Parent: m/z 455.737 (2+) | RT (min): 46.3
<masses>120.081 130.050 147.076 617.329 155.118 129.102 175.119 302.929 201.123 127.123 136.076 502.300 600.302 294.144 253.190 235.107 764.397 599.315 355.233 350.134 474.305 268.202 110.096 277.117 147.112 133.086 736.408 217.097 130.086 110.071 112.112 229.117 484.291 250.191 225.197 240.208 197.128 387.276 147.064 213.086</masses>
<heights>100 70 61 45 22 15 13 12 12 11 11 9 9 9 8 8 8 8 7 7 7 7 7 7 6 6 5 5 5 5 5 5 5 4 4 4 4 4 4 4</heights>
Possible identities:
* [Delta:H(2)C(2)]-KLSFDFQ - moderate, 80%
Neutral mass: 909.459 Da
Ion assignments: 120.081 (immonium F), 127.123 (a1+), 130.050 (y1-NH3+), 147.076 (y1+), 155.118 (b1+), 201.123 (LS internal), 217.097 (SF-H2O internal), 235.107 (SF internal), 240.208 (a2+), 250.191 (b2-H2O+), 268.202 (b2+), 277.117 (y2-NH3+), 294.144 (y2+), 350.134 (SFD internal), 355.233 (b3+), 474.305 (a4+), 484.291 (b4-H2O+), 502.300 (b4+), 599.315 (b5-H2O+), 600.302 (b5-NH3+), 617.329 (b5+), 764.397 (b6+)

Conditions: Material from Homo sapiens was analysed. The peptides result from digestion with trypsin. Fragment spectra were generated by HCD and measured on Orbitrap Fusion Lumos.